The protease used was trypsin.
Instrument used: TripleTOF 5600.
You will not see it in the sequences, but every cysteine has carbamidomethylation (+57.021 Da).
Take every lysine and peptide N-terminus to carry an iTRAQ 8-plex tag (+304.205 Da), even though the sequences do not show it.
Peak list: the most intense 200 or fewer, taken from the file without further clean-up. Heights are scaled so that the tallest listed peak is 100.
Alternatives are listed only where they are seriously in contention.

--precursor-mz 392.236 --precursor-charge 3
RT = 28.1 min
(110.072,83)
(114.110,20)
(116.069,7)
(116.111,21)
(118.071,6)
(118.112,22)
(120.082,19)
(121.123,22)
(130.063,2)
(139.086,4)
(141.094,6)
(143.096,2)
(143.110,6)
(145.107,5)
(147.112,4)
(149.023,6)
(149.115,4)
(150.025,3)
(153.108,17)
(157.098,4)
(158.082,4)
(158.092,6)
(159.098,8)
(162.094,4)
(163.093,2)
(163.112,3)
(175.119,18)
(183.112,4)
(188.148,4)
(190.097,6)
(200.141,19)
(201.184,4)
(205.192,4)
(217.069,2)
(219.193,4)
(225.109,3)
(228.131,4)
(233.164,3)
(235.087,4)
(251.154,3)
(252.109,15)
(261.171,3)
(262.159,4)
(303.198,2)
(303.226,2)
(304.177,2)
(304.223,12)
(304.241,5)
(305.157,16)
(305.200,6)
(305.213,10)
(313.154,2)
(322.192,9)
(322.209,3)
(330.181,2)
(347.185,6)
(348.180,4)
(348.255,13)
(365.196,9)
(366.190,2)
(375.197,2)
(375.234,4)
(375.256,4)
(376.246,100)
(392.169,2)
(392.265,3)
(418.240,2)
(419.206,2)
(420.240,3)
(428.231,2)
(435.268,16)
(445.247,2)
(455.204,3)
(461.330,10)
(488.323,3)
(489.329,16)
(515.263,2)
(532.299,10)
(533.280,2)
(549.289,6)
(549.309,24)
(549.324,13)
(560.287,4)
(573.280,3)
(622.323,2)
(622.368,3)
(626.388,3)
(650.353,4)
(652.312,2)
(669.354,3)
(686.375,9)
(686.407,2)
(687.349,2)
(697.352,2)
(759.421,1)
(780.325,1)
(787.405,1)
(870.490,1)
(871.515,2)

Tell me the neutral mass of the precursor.
1173.686 Da, obtained as 3 × (m/z − 1.00728).

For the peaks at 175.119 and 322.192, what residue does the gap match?
Difference 147.073, in line with phenylalanine (F) (residue mass 147.068).

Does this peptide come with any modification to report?
No, none.

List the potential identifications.
AIHNIFR
Estimated confidence: 99%

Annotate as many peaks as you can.
376.25 b1, 110.07 immonium H, 549.31 y4, 121.12 reporter ion, 118.11 reporter ion, 116.11 reporter ion, 114.11 reporter ion, 175.12 y1, 305.16 y2-NH3, 435.27 y3, 489.33 b2, 252.11 int HN, 348.26 a1, 305.21 tag ion, 461.33 a2, 322.19 y2, 686.38 y5, 158.09 y1-NH3, 228.13 int NI, 626.39 b3, 418.24 y3-NH3, 304.18 y2-H2O, 375.20 int NIF